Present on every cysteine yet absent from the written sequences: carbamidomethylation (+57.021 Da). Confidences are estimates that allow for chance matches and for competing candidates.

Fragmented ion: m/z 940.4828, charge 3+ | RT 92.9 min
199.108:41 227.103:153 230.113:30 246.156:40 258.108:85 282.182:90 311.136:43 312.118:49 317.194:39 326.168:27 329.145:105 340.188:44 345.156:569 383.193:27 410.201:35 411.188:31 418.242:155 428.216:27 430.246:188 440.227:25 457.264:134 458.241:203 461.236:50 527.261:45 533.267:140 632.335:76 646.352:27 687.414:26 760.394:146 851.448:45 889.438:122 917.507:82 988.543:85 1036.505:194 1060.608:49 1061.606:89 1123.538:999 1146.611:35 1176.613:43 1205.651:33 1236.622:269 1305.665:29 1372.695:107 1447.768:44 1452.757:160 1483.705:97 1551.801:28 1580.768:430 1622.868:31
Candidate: PELVQFHPSGIIEPESAAGTLISEAAR (90%)
Theoretical neutral mass: 2818.4501 Da
Precursor error: -8.3 ppm
Fragment matches: 246.156 -> y2+ +AR | 317.194 -> y3+ +A | 533.267 -> y5+ +SE | 646.352 -> y6+ +I | 917.507 -> y9+ +GTL | 988.543 -> y10+ +A | 1146.611 -> y12+ +SA | 1372.695 -> y14+ +PE | 227.103 -> b2+ +PE | 340.188 -> b3+ +L | 851.448 -> b7+ | 1205.651 -> b11+ | 1447.768 -> b13+ +IE | 199.108 -> a2+

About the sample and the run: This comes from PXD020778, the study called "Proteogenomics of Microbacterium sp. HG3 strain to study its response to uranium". Taxon: Microbacterium sp. Sample details: strain: HG3. Digestion protease: trypsin. What were the spectra measured on? Q Exactive HF.